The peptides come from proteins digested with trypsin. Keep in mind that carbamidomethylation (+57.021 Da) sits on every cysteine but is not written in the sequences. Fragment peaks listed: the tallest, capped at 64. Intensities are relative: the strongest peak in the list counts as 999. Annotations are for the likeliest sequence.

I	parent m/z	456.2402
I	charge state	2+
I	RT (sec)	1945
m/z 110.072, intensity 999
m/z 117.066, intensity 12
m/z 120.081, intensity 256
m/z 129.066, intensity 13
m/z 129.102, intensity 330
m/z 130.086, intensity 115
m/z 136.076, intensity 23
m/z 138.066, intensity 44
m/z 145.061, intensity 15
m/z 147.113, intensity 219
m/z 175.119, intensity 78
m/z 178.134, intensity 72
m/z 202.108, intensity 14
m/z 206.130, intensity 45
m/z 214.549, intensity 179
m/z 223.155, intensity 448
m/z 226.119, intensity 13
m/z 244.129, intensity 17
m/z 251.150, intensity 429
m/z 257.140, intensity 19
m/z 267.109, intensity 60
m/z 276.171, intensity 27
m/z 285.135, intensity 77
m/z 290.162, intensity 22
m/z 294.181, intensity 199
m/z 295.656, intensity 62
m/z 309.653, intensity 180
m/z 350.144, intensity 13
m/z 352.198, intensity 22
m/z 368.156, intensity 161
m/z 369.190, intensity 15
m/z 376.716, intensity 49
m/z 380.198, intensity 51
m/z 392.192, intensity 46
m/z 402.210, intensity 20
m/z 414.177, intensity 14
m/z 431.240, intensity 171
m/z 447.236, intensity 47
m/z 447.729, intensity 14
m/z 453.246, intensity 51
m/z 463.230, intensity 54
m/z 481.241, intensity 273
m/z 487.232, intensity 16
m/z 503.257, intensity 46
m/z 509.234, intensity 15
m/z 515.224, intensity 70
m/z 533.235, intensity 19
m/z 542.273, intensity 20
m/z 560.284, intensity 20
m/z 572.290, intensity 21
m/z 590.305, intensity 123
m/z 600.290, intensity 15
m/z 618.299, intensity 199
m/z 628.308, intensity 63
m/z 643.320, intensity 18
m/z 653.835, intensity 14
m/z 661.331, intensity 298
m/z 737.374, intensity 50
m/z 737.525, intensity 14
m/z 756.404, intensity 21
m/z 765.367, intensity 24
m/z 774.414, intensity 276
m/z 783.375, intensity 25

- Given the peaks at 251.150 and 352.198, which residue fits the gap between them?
  The peaks are 101.048 apart, matching threonine (T) with residue mass 101.048.

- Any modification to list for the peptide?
  No modification to report.

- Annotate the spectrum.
  Imm-H = 110.072 | a(2)+ = 223.155 | b(2)+ = 251.150 | y(1)-H2O+ = 129.102 | y(5)+ = 661.331 | y(6)+ = 774.414 | b(4)+ = 481.241 | Imm-F = 120.081 | y(1)+ = 147.113 | y(2)+ = 294.181 | b(5)+ = 618.299 | b(5)++ = 309.653 | y(3)+ = 431.240 | internal-TEH = 368.156 | a(5)+ = 590.305 | y(1)-NH3+ = 130.086 | internal-HF = 285.135 | internal-TEHF = 515.224 | internal-EH = 267.109 | b(4)-H2O+ = 463.230 | a(4)+ = 453.246 | a(6)+ = 737.374 | precursor-H2O++ = 447.236 | y(2)-H2O+ = 276.171 | b(6)+ = 765.367 | b(3)+ = 352.198 | y(6)-H2O+ = 756.404 | y(4)-H2O+ = 542.273 | y(4)+ = 560.284 | internal-HF-CO = 257.140 | y(5)-H2O+ = 643.320 | b(5)-H2O+ = 600.290 | internal-EHF = 414.177 | precursor-NH3++ = 447.729 | internal-TEH-H2O = 350.144

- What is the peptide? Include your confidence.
  HLTEHFK
Confidence: 99%